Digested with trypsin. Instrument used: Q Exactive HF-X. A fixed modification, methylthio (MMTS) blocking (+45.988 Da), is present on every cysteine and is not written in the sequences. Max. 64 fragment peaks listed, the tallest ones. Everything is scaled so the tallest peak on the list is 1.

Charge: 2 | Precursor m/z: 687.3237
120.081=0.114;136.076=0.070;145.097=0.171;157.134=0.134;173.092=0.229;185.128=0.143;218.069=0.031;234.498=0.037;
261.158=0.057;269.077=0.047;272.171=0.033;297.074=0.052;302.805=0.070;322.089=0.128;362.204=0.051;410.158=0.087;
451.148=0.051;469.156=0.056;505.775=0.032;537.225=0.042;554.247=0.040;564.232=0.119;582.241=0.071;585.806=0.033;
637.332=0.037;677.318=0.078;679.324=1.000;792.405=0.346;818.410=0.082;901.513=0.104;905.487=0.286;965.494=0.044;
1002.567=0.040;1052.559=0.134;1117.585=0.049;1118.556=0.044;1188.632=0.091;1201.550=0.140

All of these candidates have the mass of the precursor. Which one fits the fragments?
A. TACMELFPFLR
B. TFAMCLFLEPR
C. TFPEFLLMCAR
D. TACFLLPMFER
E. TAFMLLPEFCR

Option D: TACFLLPMFER.

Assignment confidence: 99%
Matched peaks:
120.081: immonium F
145.097: a2
173.092: b2
261.158: internal-FL
269.077: internal-CF-CO
297.074: internal-CF
322.089: b3
410.158: internal-CFL
451.148: b4-H2O
469.156: b4
554.247: a5
564.232: b5-H2O
582.241: b5
677.318: b6-H2O
679.324: y5
792.405: y6
905.487: y7
1052.559: y8
1201.550: y9